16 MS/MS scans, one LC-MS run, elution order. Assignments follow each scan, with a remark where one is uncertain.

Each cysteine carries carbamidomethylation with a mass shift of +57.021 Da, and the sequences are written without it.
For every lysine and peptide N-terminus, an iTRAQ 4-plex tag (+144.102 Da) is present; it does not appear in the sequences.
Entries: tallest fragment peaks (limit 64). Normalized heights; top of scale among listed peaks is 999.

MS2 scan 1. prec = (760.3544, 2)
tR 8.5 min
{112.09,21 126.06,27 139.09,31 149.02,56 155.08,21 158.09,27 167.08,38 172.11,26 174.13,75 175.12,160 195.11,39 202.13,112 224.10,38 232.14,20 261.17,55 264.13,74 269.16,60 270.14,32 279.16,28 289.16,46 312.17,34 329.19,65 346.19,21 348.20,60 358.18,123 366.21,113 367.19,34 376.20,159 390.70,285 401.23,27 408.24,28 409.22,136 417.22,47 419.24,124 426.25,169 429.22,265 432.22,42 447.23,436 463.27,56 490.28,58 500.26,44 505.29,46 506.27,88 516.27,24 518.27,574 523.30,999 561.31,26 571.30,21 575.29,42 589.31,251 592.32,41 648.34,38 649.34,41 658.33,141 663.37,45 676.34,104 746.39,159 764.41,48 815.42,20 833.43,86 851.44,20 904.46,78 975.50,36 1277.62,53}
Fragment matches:
175.12 → y1 +R
232.14 → y2 +G
329.19 → y3 +P
426.25 → y4 +P
523.30 → y5 +P
202.13 → b1 +G
289.16 → b2 +S
376.20 → b3 +S
447.23 → b4 +A
518.27 → b5 +A
589.31 → b6 +A
676.34 → b7 +S
158.09 → y1-NH3
312.17 → y3-NH3
408.24 → y4-H2O
409.22 → y4-NH3
506.27 → y5-NH3
592.32 → y6-H3PO4
649.34 → y7-H3PO4
746.39 → y8-H3PO4
833.43 → y9-H3PO4
417.22 → y9-H3PO4++
904.46 → y10-H3PO4
975.50 → y11-H3PO4
358.18 → b3-H2O
429.22 → b4-H2O
500.26 → b5-H2O
571.30 → b6-H2O
658.33 → b7-H2O
174.13 → a1
261.17 → a2
348.20 → a3
419.24 → a4
490.28 → a5
561.31 → a6
648.34 → a7
155.08 → internal PG
195.11 → internal PP
112.09 → R-NH3 immonium
Suggested sequence: GSSAAASPGS(+79.97)PPPGR [almost certain]
Precursor mass error: -0.5 ppm | Source protein: Serine/threonine-protein kinase 32C (STK32C, Q86UX6) | Measured neutral mass: 1518.694 Da | Order taken from the database: P8-S10

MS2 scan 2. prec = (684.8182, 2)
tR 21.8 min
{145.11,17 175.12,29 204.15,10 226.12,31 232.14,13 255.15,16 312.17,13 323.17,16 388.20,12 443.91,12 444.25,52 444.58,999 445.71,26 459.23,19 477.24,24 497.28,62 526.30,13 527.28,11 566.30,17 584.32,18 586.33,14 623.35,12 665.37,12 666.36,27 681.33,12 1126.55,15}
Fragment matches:
175.12 → y1 +R
497.28 → y5
232.14 → b1 +S
477.24 → b4 +SSA
255.15 → y2-NH3
312.17 → y3-NH3
566.30 → y6-H3PO4
681.33 → y7-H3PO4
388.20 → b3-H2O
459.23 → b4-H2O
204.15 → a1
145.11 → intact tag
Suggested sequence: SSSALDS(+79.97)PAGPR [highly likely]; else SSS(+79.97)ALDSPAGPR [less likely]; else SS(+79.97)SALDSPAGPR [less likely]
The site of the modification is ambiguous.
Precursor mass error: +1.0 ppm | Source protein: Centrosomal protein of 131 kDa (CEP131, Q9UPN4) | Measured neutral mass: 1367.622 Da | Order taken from the database: S2-A4, L5-S7, P8-P11

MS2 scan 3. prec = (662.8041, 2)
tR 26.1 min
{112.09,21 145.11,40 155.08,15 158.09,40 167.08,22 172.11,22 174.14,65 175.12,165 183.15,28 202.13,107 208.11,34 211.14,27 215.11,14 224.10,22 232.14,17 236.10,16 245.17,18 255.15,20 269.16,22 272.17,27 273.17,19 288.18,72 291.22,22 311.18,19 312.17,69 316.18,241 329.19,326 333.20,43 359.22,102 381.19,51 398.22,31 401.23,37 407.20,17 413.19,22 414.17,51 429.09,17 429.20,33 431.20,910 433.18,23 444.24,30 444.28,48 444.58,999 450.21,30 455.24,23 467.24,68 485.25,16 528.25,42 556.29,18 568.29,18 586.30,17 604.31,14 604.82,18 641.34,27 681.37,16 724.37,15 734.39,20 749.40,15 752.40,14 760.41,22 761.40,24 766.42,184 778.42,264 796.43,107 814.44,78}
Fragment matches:
175.12 → y1 +R
232.14 → y2 +G
329.19 → y3 +P
202.13 → b1 +G
316.18 → b2 +N
431.20 → b3 +D
528.25 → b4 +P
641.34 → b5 +L
158.09 → y1-NH3
215.11 → y2-NH3
311.18 → y3-H2O
312.17 → y3-NH3
398.22 → y4-H3PO4
485.25 → y5-H3PO4
586.30 → y6-H3PO4
796.43 → y8-H3PO4
413.19 → b3-H2O
414.17 → b3-NH3
724.37 → b6-H2O
174.14 → a1
288.18 → a2
155.08 → internal PG
183.15 → internal PL-CO
211.14 → internal PL
112.09 → R-NH3 immonium
145.11 → intact tag
Suggested sequence: GNDPLTSS(+79.97)PGR [highly likely]
Precursor mass error: -0.4 ppm | Source protein: DNA replication licensing factor MCM2 (MCM2, P49736) | Measured neutral mass: 1323.594 Da | Order taken from the database: T6-S8

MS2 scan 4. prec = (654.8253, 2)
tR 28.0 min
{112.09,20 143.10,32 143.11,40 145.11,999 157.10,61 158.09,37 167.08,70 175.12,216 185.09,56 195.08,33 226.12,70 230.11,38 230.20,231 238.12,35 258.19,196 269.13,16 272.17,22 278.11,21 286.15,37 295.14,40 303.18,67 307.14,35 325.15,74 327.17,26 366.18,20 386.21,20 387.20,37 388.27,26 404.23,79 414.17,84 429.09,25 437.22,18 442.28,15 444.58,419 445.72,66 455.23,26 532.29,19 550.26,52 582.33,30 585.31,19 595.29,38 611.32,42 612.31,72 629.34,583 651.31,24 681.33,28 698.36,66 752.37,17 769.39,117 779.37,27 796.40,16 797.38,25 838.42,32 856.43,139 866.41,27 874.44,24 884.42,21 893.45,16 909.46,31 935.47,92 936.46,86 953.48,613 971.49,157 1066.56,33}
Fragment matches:
175.12 → y1 +R
303.18 → y2 +Q
404.23 → y3 +T
629.34 → y5 +PQ
258.19 → b1 +I
442.28 → b3 +PS
158.09 → y1-NH3
286.15 → y2-NH3
386.21 → y3-H2O
387.20 → y3-NH3
611.32 → y5-H2O
612.31 → y5-NH3
698.36 → y6-H3PO4
769.39 → y7-H3PO4
856.43 → y8-H3PO4
953.48 → y9-H3PO4
582.33 → b5-H3PO4
230.20 → a1
157.10 → internal PS-CO
167.08 → internal PS-H2O
185.09 → internal PS
226.12 → internal PQ
230.11 → internal QT
327.17 → internal PQT
455.23 → internal PQTQ
112.09 → R-NH3 immonium
145.11 → intact tag
Suggested sequence: IPSAS(+79.97)PQTQR [almost certain]
Precursor mass error: +0.3 ppm | Source protein: Mitogen-activated protein kinase kinase kinase 1 (MAP3K1, Q13233) | Measured neutral mass: 1307.636 Da | Order taken from the database: P2-S3, A4-S5, P6-Q7

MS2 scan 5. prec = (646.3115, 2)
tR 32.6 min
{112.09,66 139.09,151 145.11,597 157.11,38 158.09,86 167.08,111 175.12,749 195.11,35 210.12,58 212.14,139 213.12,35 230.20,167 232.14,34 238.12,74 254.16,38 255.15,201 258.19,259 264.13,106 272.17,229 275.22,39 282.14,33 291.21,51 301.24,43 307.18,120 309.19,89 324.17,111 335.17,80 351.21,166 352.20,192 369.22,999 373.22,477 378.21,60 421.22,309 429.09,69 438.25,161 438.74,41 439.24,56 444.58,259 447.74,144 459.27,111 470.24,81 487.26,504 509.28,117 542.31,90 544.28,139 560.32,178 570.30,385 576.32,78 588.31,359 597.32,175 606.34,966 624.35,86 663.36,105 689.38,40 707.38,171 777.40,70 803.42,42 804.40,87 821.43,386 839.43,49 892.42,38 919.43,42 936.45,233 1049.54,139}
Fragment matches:
175.12 → y1 +R
272.17 → y2 +P
369.22 → y3 +P
258.19 → b1 +L
373.22 → b2 +D
487.26 → b3 +N
588.31 → b4 +T
157.11 → y1-H2O
158.09 → y1-NH3
254.16 → y2-H2O
255.15 → y2-NH3
351.21 → y3-H2O
352.20 → y3-NH3
438.25 → y4-H3PO4
509.28 → y5-H3PO4
606.34 → y6-H3PO4
707.38 → y7-H3PO4
821.43 → y8-H3PO4
936.45 → y9-H3PO4
470.24 → b3-NH3
570.30 → b4-H2O
230.20 → a1
459.27 → a3
560.32 → a4
597.32 → precursor-H3PO4++
195.11 → internal PP
112.09 → R-NH3 immonium
145.11 → intact tag
Suggested sequence: LDNTPAS(+79.97)PPR [almost certain]
Precursor mass error: -0.5 ppm | Source protein: Transforming acidic coiled-coil-containing protein 2 (TACC2, O95359) | Measured neutral mass: 1290.608 Da | Order taken from the database: P5-S7

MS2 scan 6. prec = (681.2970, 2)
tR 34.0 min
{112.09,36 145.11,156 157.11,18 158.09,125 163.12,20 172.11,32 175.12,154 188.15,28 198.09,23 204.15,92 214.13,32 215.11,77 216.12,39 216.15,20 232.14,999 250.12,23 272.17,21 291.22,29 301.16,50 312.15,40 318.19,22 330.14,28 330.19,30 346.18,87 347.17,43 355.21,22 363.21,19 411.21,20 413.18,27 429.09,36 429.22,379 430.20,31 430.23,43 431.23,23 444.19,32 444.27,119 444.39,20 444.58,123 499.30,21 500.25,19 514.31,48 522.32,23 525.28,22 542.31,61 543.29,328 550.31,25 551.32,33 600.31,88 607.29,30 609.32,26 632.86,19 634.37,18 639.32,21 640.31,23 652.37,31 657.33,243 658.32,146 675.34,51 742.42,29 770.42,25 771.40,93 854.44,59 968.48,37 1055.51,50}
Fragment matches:
175.12 → y1 +R
347.17 → y3 +DG
607.29 → y5 +IM(+15.99)
232.14 → b1 +S
346.18 → b2 +N
157.11 → y1-H2O
158.09 → y1-NH3
214.13 → y2-H2O
215.11 → y2-NH3
330.14 → y3-NH3
543.29 → y5-CH4SO
658.32 → y6-CH4SO
771.40 → y7-CH4SO
429.22 → b3-H3PO4
542.31 → b4-H3PO4
657.33 → b5-H3PO4
770.42 → b6-H3PO4
204.15 → a1
318.19 → a2
112.09 → R-NH3 immonium
145.11 → intact tag
Suggested sequence: SNT(+79.97)LDIM(+15.99)DGR [highly likely]
Precursor mass error: -1.6 ppm | Source protein: Protein furry homolog-like (FRYL, O94915) | Measured neutral mass: 1360.579 Da | Order taken from the database: T3-D5, I6-M7, D8-G9

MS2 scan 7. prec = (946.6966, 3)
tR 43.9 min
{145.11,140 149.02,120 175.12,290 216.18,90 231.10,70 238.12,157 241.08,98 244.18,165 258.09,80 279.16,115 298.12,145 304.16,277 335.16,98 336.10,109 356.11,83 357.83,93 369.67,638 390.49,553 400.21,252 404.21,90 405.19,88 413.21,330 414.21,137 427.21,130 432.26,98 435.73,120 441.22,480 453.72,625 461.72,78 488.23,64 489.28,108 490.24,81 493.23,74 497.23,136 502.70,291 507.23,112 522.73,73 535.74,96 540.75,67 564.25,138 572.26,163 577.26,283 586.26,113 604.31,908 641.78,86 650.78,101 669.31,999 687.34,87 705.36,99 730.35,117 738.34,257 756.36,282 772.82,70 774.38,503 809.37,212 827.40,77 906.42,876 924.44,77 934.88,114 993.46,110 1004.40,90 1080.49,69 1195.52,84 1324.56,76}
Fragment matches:
175.12 → y1 +R
304.16 → y2 +E
441.22 → y3 +H
572.26 → y4 +M
669.31 → y5 +P
335.16 → y5++
1004.40 → y8 +PAS(+79.97)
502.70 → y8++
244.18 → b1 +V
432.26 → b3 +ST
489.28 → b4 +G
604.31 → b5 +D
705.36 → b6 +T
738.34 → y6-H3PO4
369.67 → y6-H3PO4++
809.37 → y7-H3PO4
405.19 → y7-H3PO4++
906.42 → y8-H3PO4
453.72 → y8-H3PO4++
993.46 → y9-H3PO4
497.23 → y9-H3PO4++
1080.49 → y10-H3PO4
540.75 → y10-H3PO4++
1195.52 → y11-H3PO4
1324.56 → y12-H3PO4
934.88 → y17-H3PO4++
687.34 → b6-H2O
774.38 → b7-H3PO4
216.18 → a1
231.10 → internal TE
258.09 → internal PC
336.10 → internal PAS(+79.97)
145.11 → intact tag
Suggested sequence: VSTGDTS(+79.97)PCGTEEDSSPAS(+79.97)PMHER [almost certain]
Precursor mass error: -0.0 ppm | Source protein: Uncharacterized protein KIAA0930 (KIAA0930, Q6ICG6) | Measured neutral mass: 2837.068 Da | Order taken from the database: S2-T3, S7-S16, P17-S19

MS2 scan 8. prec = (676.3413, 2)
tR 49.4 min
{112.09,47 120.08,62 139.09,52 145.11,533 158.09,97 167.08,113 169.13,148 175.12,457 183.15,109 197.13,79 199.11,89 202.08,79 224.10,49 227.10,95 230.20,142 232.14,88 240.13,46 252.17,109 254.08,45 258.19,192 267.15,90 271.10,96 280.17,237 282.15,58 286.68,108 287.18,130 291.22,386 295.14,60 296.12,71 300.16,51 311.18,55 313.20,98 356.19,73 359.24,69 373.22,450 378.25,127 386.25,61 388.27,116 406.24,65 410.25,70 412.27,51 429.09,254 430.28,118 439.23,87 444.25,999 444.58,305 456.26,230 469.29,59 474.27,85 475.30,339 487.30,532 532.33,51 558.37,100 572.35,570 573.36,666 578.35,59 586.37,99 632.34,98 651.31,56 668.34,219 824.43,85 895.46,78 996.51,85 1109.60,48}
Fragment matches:
175.12 → y1 +R
373.22 → y3 +PT
258.19 → b1 +L
359.24 → b2 +T
430.28 → b3 +A
487.30 → b4 +G
586.37 → b5 +V
158.09 → y1-NH3
356.19 → y3-NH3
456.26 → y4-H3PO4
668.34 → y6-H3PO4
824.43 → y8-H3PO4
895.46 → y9-H3PO4
996.51 → y10-H3PO4
412.27 → b3-H2O
469.29 → b4-H2O
230.20 → a1
558.37 → a5
112.09 → R-NH3 immonium
145.11 → intact tag
Suggested sequence: LTAGVPDT(+79.97)PTR [almost certain]
Precursor mass error: +1.0 ppm | Source protein: Integrin beta-4 (ITGB4, P16144) | Measured neutral mass: 1350.668 Da | Order taken from the database: P6-T8, P9-T10

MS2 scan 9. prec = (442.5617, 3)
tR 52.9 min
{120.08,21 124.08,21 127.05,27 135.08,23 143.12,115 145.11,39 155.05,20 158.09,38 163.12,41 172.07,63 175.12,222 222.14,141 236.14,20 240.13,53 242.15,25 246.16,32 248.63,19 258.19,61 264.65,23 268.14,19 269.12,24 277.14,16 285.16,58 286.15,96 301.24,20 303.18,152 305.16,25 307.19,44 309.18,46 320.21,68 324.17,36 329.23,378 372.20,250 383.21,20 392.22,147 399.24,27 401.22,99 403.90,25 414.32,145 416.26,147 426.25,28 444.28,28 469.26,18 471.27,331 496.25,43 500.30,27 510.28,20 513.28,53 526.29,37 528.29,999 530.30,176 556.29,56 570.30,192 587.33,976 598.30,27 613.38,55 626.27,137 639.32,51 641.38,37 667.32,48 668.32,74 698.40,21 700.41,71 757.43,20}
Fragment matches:
175.12 → y1 +R
416.26 → y3 +LQ
530.30 → y4 +N
587.33 → y5 +G
700.41 → y6 +I
757.43 → y7 +G
246.16 → b1 +T
303.18 → b2 +G
626.27 → b5 +S(+79.97)VG
158.09 → y1-NH3
286.15 → y2-NH3
399.24 → y3-NH3
513.28 → y4-NH3
570.30 → y5-NH3
372.20 → b3-H3PO4
471.27 → b4-H3PO4
528.29 → b5-H3PO4
698.40 → b7-H3PO4
172.07 → internal GN
242.15 → internal LQ
285.16 → internal IGN
145.11 → intact tag
Suggested sequence: TGS(+79.97)VGIGNLQR [more likely than not]; else T(+79.97)GSVGIGNLQR [less likely]
The site of the modification is ambiguous.
Source protein: Plakophilin-4 (PKP4, Q99569) | Measured neutral mass: 1324.663 Da

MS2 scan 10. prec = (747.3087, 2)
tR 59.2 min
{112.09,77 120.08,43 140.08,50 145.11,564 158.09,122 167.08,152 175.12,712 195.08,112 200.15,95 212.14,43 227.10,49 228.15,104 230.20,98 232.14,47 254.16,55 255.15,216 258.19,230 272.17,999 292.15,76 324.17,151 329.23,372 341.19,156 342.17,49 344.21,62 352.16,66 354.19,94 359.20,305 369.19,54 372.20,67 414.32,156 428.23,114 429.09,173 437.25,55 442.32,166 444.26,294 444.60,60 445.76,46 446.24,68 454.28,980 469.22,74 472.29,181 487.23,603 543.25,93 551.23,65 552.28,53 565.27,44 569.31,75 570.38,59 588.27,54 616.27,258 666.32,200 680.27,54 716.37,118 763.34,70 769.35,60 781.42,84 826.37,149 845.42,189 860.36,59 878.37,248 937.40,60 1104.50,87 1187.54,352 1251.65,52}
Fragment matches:
175.12 → y1 +R
272.17 → y2 +P
292.15 → b1 +M(+15.99)
551.23 → b4 +GSD
680.27 → b5 +E
158.09 → y1-NH3
254.16 → y2-H2O
255.15 → y2-NH3
341.19 → y3-H3PO4
454.28 → y4-H3PO4
569.31 → y5-H3PO4
716.37 → y6-H3PO4
845.42 → y7-H3PO4
1104.50 → y10-H3PO4
372.20 → b3-CH4SO
487.23 → b4-CH4SO
616.27 → b5-CH4SO
763.34 → b6-CH4SO
878.37 → b7-CH4SO
112.09 → R-NH3 immonium
120.08 → F immonium
145.11 → intact tag
Suggested sequence: M(+15.99)GSDEFDIS(+79.97)PR [almost certain]
Precursor mass error: +0.1 ppm | Source protein: MAX gene-associated protein (MGA, Q8IWI9) | Measured neutral mass: 1492.603 Da | Order taken from the database: G2-D4, F6-S9

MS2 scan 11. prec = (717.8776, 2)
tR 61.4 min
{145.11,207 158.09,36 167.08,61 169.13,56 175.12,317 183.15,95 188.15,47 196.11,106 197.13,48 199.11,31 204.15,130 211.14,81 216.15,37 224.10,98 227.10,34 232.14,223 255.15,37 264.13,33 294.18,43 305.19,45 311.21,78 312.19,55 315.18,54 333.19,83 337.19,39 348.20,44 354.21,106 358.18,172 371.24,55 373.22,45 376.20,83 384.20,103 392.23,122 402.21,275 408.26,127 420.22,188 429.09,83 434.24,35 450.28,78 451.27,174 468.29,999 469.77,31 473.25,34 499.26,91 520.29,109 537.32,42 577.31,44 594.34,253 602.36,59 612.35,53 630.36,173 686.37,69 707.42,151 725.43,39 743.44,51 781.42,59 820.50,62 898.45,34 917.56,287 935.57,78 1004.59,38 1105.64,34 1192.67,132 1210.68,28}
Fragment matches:
175.12 → y1 +R
371.24 → y3 +PV
468.29 → y4 +P
232.14 → b1 +S
333.19 → b2 +T
420.22 → b3 +S
630.36 → b5 +PI
743.44 → b6 +I
158.09 → y1-NH3
354.21 → y3-NH3
450.28 → y4-H2O
451.27 → y4-NH3
537.32 → y5-H3PO4
594.34 → y6-H3PO4
707.42 → y7-H3PO4
820.50 → y8-H3PO4
917.56 → y9-H3PO4
1004.59 → y10-H3PO4
1105.64 → y11-H3PO4
315.18 → b2-H2O
402.21 → b3-H2O
499.26 → b4-H2O
612.35 → b5-H2O
725.43 → b6-H2O
204.15 → a1
305.19 → a2
392.23 → a3
602.36 → a5
169.13 → internal PV-CO
183.15 → internal PI-CO
197.13 → internal PV
211.14 → internal PI
294.18 → internal PPV
145.11 → intact tag
Suggested sequence: STSPIIGS(+79.97)PPVR [almost certain]
Precursor mass error: +0.4 ppm | Source protein: Protein PAT1 homolog 1 (PATL1, Q86TB9) | Measured neutral mass: 1433.741 Da | Order taken from the database: P4-I5, G7-S8, P10-V11

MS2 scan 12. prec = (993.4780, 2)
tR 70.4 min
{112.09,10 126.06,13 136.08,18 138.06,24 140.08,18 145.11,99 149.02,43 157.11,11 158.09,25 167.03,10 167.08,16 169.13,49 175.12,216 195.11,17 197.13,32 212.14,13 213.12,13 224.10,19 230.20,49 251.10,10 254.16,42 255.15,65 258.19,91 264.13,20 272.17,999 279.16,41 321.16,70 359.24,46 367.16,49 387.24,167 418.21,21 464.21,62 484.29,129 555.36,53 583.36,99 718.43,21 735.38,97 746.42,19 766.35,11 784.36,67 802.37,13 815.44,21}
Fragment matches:
175.12 → y1 +R
272.17 → y2 +P
735.38 → y7
258.19 → b1 +L
387.24 → b2 +E
484.29 → b3 +P
583.36 → b4 +V
746.42 → b5 +Y
157.11 → y1-H2O
158.09 → y1-NH3
254.16 → y2-H2O
255.15 → y2-NH3
815.44 → b6-H3PO4
230.20 → a1
359.24 → a2
555.36 → a4
718.43 → a5
169.13 → internal PV-CO
195.11 → internal PP
197.13 → internal PV
367.16 → internal PPGD
464.21 → internal PPPGD
112.09 → R-NH3 immonium
136.08 → Y immonium
145.11 → intact tag
Suggested sequence: LEPVYS(+79.97)PPGSPPPGDPR [about even]; else LEPVYSPPGS(+79.97)PPPGDPR [about even]
The site of the modification is ambiguous.
Source protein: Ribosomal protein S6 kinase alpha-4 (RPS6KA4, O75676) | Measured neutral mass: 1984.941 Da

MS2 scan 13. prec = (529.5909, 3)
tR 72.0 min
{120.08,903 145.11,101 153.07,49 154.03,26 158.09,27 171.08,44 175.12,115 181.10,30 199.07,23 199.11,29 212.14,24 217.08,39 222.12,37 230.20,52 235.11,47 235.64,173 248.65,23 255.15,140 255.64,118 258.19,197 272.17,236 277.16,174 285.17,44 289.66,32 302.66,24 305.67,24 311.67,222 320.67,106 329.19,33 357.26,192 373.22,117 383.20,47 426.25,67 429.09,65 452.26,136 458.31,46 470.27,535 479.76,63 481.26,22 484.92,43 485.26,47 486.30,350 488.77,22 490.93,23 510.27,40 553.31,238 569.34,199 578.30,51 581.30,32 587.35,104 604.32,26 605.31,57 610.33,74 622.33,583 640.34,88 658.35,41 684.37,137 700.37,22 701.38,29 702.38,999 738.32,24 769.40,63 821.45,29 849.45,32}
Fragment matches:
175.12 → y1 +R
272.17 → y2 +P
373.22 → y3 +T
470.27 → y4 +P
235.64 → y4++
738.32 → y6 +ST(+79.97)
258.19 → b1 +L
357.26 → b2 +V
486.30 → b3 +E
587.35 → b4 +T
702.38 → b5 +D
849.45 → b6 +F
158.09 → y1-NH3
255.15 → y2-NH3
452.26 → y4-H2O
553.31 → y5-H3PO4
277.16 → y5-H3PO4++
640.34 → y6-H3PO4
320.67 → y6-H3PO4++
569.34 → b4-H2O
684.37 → b5-H2O
230.20 → a1
458.31 → a3
821.45 → a6
181.10 → internal PT-H2O
199.07 → internal TD-H2O
199.11 → internal PT
217.08 → internal TD
235.11 → internal FS
120.08 → F immonium
145.11 → intact tag
Suggested sequence: LVETDFST(+79.97)PTPR [almost certain]
Precursor mass error: -0.1 ppm | Source protein: Mis18-binding protein 1 (MIS18BP1, Q6P0N0) | Measured neutral mass: 1585.751 Da | Order taken from the database: S7-T8

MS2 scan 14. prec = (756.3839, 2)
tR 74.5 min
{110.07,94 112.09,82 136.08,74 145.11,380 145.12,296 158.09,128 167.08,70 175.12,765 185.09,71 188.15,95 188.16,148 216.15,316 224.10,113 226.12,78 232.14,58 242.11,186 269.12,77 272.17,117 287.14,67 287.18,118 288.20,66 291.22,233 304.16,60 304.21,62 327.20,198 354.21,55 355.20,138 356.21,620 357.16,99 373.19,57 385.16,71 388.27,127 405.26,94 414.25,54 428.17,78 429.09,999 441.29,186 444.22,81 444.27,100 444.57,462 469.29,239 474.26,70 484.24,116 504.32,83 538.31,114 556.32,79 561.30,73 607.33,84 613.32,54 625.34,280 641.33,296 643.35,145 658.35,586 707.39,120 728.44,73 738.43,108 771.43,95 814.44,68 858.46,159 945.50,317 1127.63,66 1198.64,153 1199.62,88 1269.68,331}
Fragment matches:
175.12 → y1 +R
304.16 → y2 +E
474.26 → y4 +GI
561.30 → y5 +S
658.35 → y6 +P
771.43 → y7 +I
858.46 → y8 +S
945.50 → y9 +S
216.15 → b1 +A
287.18 → b2 +A
158.09 → y1-NH3
287.14 → y2-NH3
641.33 → y6-NH3
1127.63 → y11-H3PO4
1198.64 → y12-H3PO4
356.21 → b3-H3PO4
469.29 → b4-H3PO4
556.32 → b5-H3PO4
643.35 → b6-H3PO4
188.15 → a1
707.39 → precursor-H3PO4++
167.08 → internal PS-H2O
185.09 → internal PS
224.10 → internal PSG-H2O
242.11 → internal PSG
355.20 → internal IPSG
484.24 → internal PSGIE
112.09 → R-NH3 immonium
145.11 → intact tag
Suggested sequence: AAS(+79.97)LSSIPSGIER [almost certain]
Precursor mass error: +1.2 ppm | Source protein: Isoform 8 of Dystonin (DST, Q03001-13) | Measured neutral mass: 1510.753 Da | Order taken from the database: S3-L4, G10-I11

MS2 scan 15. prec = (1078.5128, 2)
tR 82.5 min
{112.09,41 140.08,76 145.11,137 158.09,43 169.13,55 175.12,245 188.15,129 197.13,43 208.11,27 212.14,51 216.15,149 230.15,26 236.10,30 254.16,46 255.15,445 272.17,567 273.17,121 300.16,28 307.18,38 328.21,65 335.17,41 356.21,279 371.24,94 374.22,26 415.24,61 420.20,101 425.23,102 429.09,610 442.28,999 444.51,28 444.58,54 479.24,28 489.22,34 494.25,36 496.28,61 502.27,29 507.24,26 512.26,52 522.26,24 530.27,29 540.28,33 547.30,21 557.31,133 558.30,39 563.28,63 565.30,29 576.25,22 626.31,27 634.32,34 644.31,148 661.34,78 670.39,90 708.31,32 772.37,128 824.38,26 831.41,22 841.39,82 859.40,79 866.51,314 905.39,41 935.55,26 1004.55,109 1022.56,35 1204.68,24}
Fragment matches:
175.12 → y1 +R
272.17 → y2 +P
371.24 → y3 +V
442.28 → y4 +A
557.31 → y5 +D
670.39 → y6 +L
866.51 → y8 +PV
216.15 → b1 +A
273.17 → b2 +G
420.20 → b3 +M(+15.99)
507.24 → b4 +S
708.31 → b6 +SN
158.09 → y1-NH3
254.16 → y2-H2O
255.15 → y2-NH3
540.28 → y5-NH3
1022.56 → y10-H3PO4
356.21 → b3-CH4SO
489.22 → b4-H2O
530.27 → b5-CH4SO
576.25 → b5-H2O
644.31 → b6-CH4SO
772.37 → b7-CH4SO
859.40 → b8-CH4SO
905.39 → b8-H2O
188.15 → a1
479.24 → a4
169.13 → internal PV-CO
197.13 → internal PV
300.16 → internal LDA
496.28 → internal PVLDA
112.09 → R-NH3 immonium
145.11 → intact tag
558.30 → y5 isotope
Suggested sequence: AGM(+15.99)SSNQSISS(+79.97)PVLDAVPR [more likely than not]; else AGM(+15.99)SSNQS(+79.97)ISSPVLDAVPR [less likely]; else AGM(+15.99)SSNQSIS(+79.97)SPVLDAVPR [less likely]
The site of the modification is ambiguous.
Source protein: Serine/arginine repetitive matrix protein 2 (SRRM2, Q9UQ35) | Measured neutral mass: 2155.011 Da

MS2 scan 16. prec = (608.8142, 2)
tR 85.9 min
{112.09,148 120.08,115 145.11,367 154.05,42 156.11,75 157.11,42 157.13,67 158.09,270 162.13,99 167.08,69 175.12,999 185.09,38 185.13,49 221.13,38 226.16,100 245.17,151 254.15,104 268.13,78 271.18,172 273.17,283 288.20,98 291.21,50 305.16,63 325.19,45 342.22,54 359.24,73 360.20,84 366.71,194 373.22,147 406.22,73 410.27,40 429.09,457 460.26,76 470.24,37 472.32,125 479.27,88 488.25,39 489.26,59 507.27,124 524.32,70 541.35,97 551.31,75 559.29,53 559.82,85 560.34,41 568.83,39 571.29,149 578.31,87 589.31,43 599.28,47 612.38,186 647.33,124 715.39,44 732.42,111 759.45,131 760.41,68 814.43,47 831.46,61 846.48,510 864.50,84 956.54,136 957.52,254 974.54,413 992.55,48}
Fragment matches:
175.12 → y1 +R
288.20 → y2 +L
359.24 → y3 +A
472.32 → y4 +L
273.17 → b1 +Q
360.20 → b2 +S
507.27 → b3 +F
578.31 → b4 +A
157.11 → y1-H2O
158.09 → y1-NH3
271.18 → y2-NH3
342.22 → y3-NH3
541.35 → y5-H3PO4
612.38 → y6-H3PO4
759.45 → y7-H3PO4
846.48 → y8-H3PO4
489.26 → b3-H2O
647.33 → b5-H3PO4
760.41 → b6-H3PO4
245.17 → a1
479.27 → a3
559.82 → precursor-H3PO4++
157.13 → internal LA-CO
185.13 → internal LA
112.09 → R-NH3 immonium
120.08 → F immonium
145.11 → intact tag
560.34 → precursor-H3PO4++ isotope
Suggested sequence: QSFAS(+79.97)LALR [almost certain]
Precursor mass error: +0.3 ppm | Source protein: Ankyrin-3 (ANK3, Q12955) | Measured neutral mass: 1215.614 Da | Order taken from the database: none

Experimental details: Sample: Homo sapiens. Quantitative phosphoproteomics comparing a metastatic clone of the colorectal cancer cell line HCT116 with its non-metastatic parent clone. Sample conditions: strain: HCT116; material: cells; extract: IMAC phosphopeptide enrichment; itraq mix: metastatic clone (116, 117) and non-metastatic parent clone (114, 115). Protease used: trypsin. The peptides were measured on LTQ Orbitrap Velos.